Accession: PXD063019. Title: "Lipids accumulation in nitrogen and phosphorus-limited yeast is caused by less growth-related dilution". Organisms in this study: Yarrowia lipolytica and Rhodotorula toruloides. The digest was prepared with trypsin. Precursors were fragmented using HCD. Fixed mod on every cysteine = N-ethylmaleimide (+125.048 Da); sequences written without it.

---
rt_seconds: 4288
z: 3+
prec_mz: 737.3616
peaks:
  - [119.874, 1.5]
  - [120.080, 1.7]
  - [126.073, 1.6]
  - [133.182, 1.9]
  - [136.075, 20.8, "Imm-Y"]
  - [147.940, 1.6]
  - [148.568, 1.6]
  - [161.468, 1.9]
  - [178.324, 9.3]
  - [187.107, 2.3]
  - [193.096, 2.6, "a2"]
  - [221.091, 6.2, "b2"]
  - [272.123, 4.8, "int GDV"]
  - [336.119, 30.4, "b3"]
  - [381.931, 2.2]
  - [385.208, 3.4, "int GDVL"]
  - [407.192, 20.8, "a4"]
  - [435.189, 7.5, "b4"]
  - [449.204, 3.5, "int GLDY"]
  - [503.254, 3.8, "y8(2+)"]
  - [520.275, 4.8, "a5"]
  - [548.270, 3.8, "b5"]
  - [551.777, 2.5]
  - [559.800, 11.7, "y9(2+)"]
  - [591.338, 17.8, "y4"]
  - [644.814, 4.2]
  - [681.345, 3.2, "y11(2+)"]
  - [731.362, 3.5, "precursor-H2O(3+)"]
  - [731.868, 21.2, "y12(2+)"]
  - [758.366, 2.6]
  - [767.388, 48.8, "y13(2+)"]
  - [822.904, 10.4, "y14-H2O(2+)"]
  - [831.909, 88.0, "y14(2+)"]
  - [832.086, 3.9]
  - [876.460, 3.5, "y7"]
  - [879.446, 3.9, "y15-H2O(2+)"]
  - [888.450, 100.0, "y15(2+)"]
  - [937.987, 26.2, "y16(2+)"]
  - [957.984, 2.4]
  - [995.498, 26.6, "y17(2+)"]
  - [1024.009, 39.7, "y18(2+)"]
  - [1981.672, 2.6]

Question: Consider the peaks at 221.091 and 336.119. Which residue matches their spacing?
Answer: The match is aspartate (D): gap 115.028, residue mass 115.027.

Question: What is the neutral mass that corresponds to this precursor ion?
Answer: Using (m/z − 1.00728) × 3, the mass is 2209.063 Da.

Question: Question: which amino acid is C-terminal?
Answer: Arginine, written R.

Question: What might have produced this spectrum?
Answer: YGDVLEATQDLEGLDYRPR, probability 99%

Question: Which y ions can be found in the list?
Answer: y4, y7, y8, y9, y11, y12, y13, y14, y15, y16, y17 and y18.

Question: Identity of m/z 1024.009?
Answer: At m/z 1024.009 the ion is y18(2+), which denotes the last 18 residues (GDVLEATQDLEGLDYRPR), charge 2+.